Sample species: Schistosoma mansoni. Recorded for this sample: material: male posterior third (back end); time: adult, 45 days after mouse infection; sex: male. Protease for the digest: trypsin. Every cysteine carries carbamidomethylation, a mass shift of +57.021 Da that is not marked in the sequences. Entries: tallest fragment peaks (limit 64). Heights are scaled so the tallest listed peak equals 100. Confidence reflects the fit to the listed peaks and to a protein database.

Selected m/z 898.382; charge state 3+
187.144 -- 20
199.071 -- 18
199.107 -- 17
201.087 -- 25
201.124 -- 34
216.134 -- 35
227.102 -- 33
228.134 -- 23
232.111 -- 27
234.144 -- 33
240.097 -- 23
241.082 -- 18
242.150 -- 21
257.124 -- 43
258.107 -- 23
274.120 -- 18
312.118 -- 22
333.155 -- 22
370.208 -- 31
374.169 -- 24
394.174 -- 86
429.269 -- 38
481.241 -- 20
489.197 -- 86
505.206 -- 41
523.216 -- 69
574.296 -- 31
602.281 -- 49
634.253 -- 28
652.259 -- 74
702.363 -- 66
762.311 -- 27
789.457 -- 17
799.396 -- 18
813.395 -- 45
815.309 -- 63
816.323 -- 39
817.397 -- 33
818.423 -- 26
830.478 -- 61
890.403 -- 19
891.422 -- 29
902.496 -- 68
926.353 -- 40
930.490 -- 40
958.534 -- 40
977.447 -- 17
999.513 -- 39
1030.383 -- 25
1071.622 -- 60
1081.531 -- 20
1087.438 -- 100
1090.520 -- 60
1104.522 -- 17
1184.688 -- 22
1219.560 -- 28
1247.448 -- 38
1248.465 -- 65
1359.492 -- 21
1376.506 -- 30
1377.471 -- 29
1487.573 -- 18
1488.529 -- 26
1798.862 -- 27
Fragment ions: 201.124 (b(2)); 216.134 (y(2)-H2O); 234.144 (y(2)); 374.169 (int(PEF)); 394.174 (y(3)); 489.197 (int(PEFD)); 505.206 (y(4)-H2O); 523.216 (y(4)); 602.281 (int(PEFDL)); 634.253 (y(5)-H2O); 652.259 (y(5)); 762.311 (int(PEFDLC)); 799.396 (b(7)-H2O); 902.496 (a(8)); 926.353 (y(7)-NH3); 930.490 (b(8)); 1087.438 (y(9)); 1090.520 (b(9)); 1376.506 (y(11))
Best match: LSKPEFDLCVQECGSQYEECSK
Confidence: good
Could also be: none in contention
PTMs: only the fixed ones
Chemical formula: C112H173N29O42S3
Calculated mass: 2692.1455 Da
Bond coverage: 9 of 21
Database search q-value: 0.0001
Source protein: Venom protein (G4VNL7)
Location: 28-49
Species: Schistosoma mansoni
Observed mass: 2692.124 Da